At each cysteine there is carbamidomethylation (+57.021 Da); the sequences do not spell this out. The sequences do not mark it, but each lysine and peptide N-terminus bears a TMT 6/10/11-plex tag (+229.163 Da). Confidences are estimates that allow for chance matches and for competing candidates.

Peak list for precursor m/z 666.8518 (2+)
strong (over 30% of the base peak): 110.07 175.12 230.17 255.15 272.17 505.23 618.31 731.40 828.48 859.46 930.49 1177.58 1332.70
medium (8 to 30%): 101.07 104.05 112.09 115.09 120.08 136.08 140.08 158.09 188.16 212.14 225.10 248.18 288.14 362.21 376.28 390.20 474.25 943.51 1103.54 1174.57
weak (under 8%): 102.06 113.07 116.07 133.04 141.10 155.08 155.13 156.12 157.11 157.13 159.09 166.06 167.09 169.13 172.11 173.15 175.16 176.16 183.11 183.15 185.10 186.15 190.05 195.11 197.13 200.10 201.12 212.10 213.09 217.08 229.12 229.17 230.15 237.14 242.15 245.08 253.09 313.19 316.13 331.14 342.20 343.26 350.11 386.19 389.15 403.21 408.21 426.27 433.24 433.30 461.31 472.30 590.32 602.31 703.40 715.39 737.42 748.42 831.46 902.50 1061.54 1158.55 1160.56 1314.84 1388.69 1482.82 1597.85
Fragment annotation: 175.12 y1, 272.17 y2, 403.21 y3, 474.25 y4, 602.31 y5, 715.39 y6, 828.48 y7, 943.51 y8, 390.20 b1, 505.23 b2, 618.31 b3, 731.40 b4, 859.46 b5, 930.49 b6, 1061.54 b7, 157.11 y1-H2O, 158.09 y1-NH3, 255.15 y2-NH3, 386.19 y3-NH3, 229.12 y4-NH3++, 362.21 a1, 590.32 a3, 703.40 a4, 831.46 a5, 902.50 a6, 1332.70 parent, 313.19 internal-LQA, 331.14 internal-QAM, 342.20 internal-DLL, 426.27 internal-LLQA, 101.07 immonium Q, 104.05 immonium M, 112.09 immonium R-NH3, 133.04 immonium C(cam), 230.17 intact tag
Shortlist:
1. CDLLQAMPR	almost certain
Modified residues: only the fixed ones; Calculated monoisotopic mass: 1331.6893 Da; Mass error: -0.2 ppm; Matched intensity: 61%; Backbone bonds with an ion: 8 of 8; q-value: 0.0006

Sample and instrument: The sample derives from Homo sapiens. The digest was prepared with trypsin. The spectra were recorded on Q Exactive HF-X. Charge deconvolution was applied to those fragments whose charge was readable.